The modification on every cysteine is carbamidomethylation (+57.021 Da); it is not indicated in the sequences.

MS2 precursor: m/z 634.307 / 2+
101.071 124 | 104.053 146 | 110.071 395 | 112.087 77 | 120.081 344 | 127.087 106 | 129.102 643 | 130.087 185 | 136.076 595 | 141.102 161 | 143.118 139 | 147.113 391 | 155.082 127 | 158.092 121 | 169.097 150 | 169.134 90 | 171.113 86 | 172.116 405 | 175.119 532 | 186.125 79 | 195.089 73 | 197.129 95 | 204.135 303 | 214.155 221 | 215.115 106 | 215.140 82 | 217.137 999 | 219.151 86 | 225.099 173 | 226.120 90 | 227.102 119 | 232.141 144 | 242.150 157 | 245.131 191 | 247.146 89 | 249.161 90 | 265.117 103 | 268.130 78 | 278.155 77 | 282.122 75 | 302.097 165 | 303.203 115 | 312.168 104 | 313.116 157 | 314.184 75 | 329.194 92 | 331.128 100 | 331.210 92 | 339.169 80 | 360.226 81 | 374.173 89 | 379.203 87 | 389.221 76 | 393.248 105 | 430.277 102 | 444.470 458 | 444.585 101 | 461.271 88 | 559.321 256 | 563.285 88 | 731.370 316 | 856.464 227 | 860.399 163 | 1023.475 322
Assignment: MIYEGDEVVGR
P(correct): 99%
PTMs: none
Formula: C54H86N14O19S
Calculated monoisotopic mass: 1266.5914 Da
Backbone bonds with an ion: 7 of 10
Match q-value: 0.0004
Precursor neutral mass: 1266.599 Da
Order not shown by the fragments: M1-I2, Y3-E4, G5-D6
Fragment assignments:
ion	m/z
y1 +R	175.119
y2 +G	232.141
y3 +V	331.210
y4 +V	430.277
y5 +E	559.321
y7 +GD	731.370
y9 +YE	1023.475
b2 +MI	245.131
y1-NH3	158.092
y2-NH3	215.115
y3-NH3	314.184
a2	217.137
int EGD	302.097
imm(M)	104.053
imm(R-NH3)	112.087
imm(Y)	136.076

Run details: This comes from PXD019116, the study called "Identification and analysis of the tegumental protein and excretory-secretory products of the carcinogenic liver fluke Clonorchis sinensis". Species listed for the study: Rattus norvegicus and Clonorchis sinensis. Proteome characterisation of adult Clonorchis sinensis liver flukes, a carcinogenic parasite, to find excretory-secretory products, tegument proteins and outer surface proteins. Three fractions were each analysed once: 6-h culture supernatant, sequentially extracted tegument, and surface-biotinylated proteins purified by streptavidin. Recorded for this sample: time: adult stage. Digestion enzyme: trypsin. Note that the instrument was LTQ Orbitrap Elite.